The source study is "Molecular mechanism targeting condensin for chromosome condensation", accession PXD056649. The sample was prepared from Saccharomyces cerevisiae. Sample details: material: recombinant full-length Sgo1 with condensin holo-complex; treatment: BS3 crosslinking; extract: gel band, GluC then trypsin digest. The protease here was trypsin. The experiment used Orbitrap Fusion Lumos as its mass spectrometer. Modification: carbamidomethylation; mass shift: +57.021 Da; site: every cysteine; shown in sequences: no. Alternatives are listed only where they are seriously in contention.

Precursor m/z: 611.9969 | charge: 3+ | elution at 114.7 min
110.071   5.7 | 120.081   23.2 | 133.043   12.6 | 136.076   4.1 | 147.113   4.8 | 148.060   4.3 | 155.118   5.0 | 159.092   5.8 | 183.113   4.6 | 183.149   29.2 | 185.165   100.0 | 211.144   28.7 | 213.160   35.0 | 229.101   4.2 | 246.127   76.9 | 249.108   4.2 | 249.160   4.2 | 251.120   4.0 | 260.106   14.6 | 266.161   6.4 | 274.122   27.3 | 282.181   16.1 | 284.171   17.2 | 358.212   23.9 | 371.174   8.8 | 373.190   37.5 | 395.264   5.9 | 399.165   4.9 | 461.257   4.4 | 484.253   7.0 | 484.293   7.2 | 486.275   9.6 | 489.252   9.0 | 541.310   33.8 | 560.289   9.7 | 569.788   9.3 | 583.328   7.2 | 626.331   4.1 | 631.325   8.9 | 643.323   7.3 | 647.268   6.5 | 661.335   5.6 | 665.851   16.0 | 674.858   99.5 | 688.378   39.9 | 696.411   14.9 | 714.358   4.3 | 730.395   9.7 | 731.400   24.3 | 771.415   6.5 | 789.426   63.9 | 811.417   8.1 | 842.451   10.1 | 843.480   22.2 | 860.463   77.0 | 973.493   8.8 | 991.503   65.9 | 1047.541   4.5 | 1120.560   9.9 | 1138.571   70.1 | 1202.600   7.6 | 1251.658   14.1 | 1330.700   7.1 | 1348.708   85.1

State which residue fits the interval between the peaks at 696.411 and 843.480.
Difference 147.069, in line with phenylalanine (F) (residue mass 147.068).

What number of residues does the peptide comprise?
Residue count: 16.

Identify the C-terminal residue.
Lysine, i.e. K.

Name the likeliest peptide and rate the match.
IVCLPLFMATFGSLHK
Probability: 99%

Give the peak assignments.
a2 = 185.17 | y12²⁺ = 674.86 | y12 = 1348.71 | y8 = 860.46 | int CL-CO = 246.13 | y10 = 1138.57 | y9 = 991.50 | y7 = 789.43 | y6 = 688.38 | b3 = 373.19 | b2 = 213.16 | y5 = 541.31 | int LP-CO = 183.15 | int LP = 211.14 | int CL = 274.12 | y13²⁺ = 731.40 | int PLF = 358.21 | Imm-F = 120.08 | b7 = 843.48 | y2 = 284.17 | y12-H2O²⁺ = 665.85 | b6 = 696.41 | int VC = 260.11 | y11 = 1251.66 | Imm-C(cam) = 133.04 | y8-H2O = 842.45 | y10-H2O = 1120.56 | int PLFMA = 560.29 | b4 = 486.28 | y10²⁺ = 569.79 | int PLFM = 489.25 | int CLP = 371.17 | y9-H2O = 973.49 | y14²⁺ = 811.42 | y4 = 484.29 | b5 = 583.33 | y12-H2O = 1330.70 | y7-H2O = 771.42 | y2-H2O = 266.16 | Imm-H = 110.07 | int PLFMAT = 661.34 | y1 = 147.11 | y11²⁺ = 626.33

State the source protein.
Regulatory protein ADR1 (ADR1, P07248), residues 709 to 724.